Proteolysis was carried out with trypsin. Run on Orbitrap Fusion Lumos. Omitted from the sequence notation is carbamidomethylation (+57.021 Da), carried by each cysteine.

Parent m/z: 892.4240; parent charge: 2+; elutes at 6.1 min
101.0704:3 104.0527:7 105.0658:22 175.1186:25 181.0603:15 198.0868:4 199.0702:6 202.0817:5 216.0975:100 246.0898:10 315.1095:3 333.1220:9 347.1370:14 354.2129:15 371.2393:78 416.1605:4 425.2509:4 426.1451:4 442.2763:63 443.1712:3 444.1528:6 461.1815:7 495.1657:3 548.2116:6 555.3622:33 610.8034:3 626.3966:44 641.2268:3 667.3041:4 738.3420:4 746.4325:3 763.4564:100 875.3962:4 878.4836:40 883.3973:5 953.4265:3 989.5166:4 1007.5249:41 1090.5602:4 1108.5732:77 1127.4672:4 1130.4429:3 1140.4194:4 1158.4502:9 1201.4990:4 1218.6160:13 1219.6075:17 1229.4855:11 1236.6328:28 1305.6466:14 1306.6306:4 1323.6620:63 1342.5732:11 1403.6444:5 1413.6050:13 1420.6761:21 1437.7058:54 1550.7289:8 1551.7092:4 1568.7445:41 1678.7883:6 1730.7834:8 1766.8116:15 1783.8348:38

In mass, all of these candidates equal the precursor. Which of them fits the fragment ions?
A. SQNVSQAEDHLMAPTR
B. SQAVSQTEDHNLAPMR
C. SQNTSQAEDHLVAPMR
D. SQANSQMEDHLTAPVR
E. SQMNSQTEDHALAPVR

E; SQMNSQTEDHALAPVR.

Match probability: 0.99
Assigned peaks: 101.0704 -> Imm-Q, 104.0527 -> Imm-M, 175.1186 -> y1+, 198.0868 -> b2-H2O+, 199.0702 -> b2-NH3+, 202.0817 -> int NS, 216.0975 -> b2+, 246.0898 -> int MN, 315.1095 -> int MNS-H2O, 333.1220 -> int MNS, 347.1370 -> b3+, 354.2129 -> y3-NH3+, 371.2393 -> y3+, 425.2509 -> y4-NH3+, 442.2763 -> y4+, 443.1712 -> b4-H2O+, 444.1528 -> b4-NH3+, 461.1815 -> b4+, 548.2116 -> b5+, 555.3622 -> y5+, 626.3966 -> y6+, 746.4325 -> y7-NH3+, 763.4564 -> y7+, 878.4836 -> y8+, 989.5166 -> y9-H2O+, 1007.5249 -> y9+, 1090.5602 -> y10-H2O+, 1108.5732 -> y10+, 1158.4502 -> b10+, 1218.6160 -> y11-H2O+, 1219.6075 -> y11-NH3+, 1229.4855 -> b11+, 1236.6328 -> y11+, 1305.6466 -> y12-H2O+, 1306.6306 -> y12-NH3+, 1323.6620 -> y12+, 1342.5732 -> b12+, 1413.6050 -> b13+, 1420.6761 -> y13-NH3+, 1437.7058 -> y13+, 1550.7289 -> y14-H2O+, 1551.7092 -> y14-NH3+, 1568.7445 -> y14+, 1678.7883 -> y15-H2O+, 1783.8348 -> p+